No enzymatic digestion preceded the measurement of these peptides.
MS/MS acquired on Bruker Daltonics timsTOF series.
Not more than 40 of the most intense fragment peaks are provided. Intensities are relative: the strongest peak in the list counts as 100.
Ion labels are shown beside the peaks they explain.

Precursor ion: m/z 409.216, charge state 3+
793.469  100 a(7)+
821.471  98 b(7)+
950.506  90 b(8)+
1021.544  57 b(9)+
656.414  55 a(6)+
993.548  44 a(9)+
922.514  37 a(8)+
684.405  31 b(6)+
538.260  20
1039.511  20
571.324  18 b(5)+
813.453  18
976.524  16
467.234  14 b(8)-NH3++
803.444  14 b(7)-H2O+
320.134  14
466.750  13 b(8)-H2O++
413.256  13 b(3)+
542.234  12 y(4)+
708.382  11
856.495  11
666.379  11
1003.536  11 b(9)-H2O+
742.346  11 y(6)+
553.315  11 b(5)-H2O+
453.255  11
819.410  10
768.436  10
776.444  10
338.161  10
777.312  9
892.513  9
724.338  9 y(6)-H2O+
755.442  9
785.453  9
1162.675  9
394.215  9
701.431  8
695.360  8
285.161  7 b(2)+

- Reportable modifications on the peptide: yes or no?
  No reportable modification.

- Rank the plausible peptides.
  RQKASIHEAW, 85%; or RQKASLHEAW, 10%

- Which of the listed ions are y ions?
  y4 and y6.